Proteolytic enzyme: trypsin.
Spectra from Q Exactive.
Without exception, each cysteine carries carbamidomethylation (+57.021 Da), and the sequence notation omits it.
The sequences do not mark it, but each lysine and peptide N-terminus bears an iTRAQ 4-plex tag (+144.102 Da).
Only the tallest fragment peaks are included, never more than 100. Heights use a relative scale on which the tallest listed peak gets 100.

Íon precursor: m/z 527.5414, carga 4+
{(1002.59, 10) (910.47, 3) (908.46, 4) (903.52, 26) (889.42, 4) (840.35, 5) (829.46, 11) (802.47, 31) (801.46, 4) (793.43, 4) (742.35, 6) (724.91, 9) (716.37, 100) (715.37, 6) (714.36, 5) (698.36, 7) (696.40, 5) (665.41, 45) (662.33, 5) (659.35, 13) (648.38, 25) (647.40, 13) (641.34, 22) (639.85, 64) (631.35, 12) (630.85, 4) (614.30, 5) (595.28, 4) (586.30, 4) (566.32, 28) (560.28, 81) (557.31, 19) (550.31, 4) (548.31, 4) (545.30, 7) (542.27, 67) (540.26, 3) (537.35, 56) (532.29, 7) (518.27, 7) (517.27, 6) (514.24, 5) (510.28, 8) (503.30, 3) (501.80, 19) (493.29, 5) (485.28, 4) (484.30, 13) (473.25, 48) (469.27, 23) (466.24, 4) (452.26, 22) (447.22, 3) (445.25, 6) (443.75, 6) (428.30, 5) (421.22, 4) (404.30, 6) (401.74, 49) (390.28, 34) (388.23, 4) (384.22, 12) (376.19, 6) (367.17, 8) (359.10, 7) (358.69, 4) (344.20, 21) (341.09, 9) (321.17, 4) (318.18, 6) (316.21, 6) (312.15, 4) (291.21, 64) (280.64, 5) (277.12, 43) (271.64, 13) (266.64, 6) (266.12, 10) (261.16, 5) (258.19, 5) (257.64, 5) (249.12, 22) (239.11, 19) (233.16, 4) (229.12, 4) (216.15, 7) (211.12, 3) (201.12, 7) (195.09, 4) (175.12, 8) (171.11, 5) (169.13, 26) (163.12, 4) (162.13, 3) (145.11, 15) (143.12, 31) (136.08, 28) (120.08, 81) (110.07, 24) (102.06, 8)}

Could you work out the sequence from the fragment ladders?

From precursor m/z 527.5414 and charge 4+, the neutral mass comes to 2106.136 Da.

y ladder, starting at 19.018 for water plus a proton, read from the C-terminus:
y1 291.21: +272.19 = K(+144.10)
y2 390.28: +99.07 = V
y3 537.35: +147.07 = F
y4 665.41: +128.06 = Q
y5 802.47: +137.06 = H
y6 903.52: +101.05 = T
y7 1002.59: +99.07 = V
What remains between the final y ion and the whole peptide (MH+)? 1104.55 = a gap, left open

b series, read from the N-terminus, beginning at a proton (1.007):
b1 216.15: +215.14 = A with the terminal +144.10
b2 344.20: +128.05 = Q
b3 473.25: +129.05 = E
b4 560.28: +87.03 = S
b5 659.35: +99.07 = V
b6 716.37: +57.02 = G
b7 829.46: +113.09 = L/I

Across the two ladders, b 829.46 to the complement of y 1002.59: 276.10 = a gap that may be E + F (this step gives no order)

Combined: AQESVGL[276.10]VTHQFVK. These steps give only the mass of each gap. L stands for leucine or isoleucine, which have the same mass.

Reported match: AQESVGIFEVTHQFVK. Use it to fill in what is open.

FE accounts for the 276.10 gap (calc. 276.111).
Its calculated mass is 2106.135 Da, and the precursor gives 2106.136.

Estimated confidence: high, 99%
Assignments:
immonium E	102.06
immonium H	110.07
immonium F	120.08
GI-CO internal	143.12
tag ion	145.11
GI internal	171.11
VT internal	201.12
TH-CO internal	211.12
b1+	216.15
EV internal	229.12
IF-CO internal	233.16
TH internal	239.11
FE-CO internal	249.12
IF internal	261.16
HQ internal	266.12
FE internal	277.12
y1+	291.21
a2+	316.21
GIF internal	318.18
b2+	344.20
THQ internal	367.17
FEV internal	376.19
y2+	390.28
y5++	401.74
y6-NH3++	443.75
a3+	445.25
GIFE internal	447.22
y6++	452.26
VTHQ internal	466.24
b3+	473.25
y7-NH3++	493.29
y7++	501.80
THQF internal	514.24
a4+	532.29
y3+	537.35
b4-H2O+	542.27
y8-H2O++	557.31
b4+	560.28
y8++	566.32
y9-H2O++	630.85
a5+	631.35
y9++	639.85
b5-H2O+	641.34
y4-H2O+	647.40
y4-NH3+	648.38
b5+	659.35
y4+	665.41
y10++	696.40
b6-H2O+	698.36
b6+	716.37
y11++	724.91
a7+	801.46
y5+	802.47
b7+	829.46
y6+	903.52
y7+	1002.59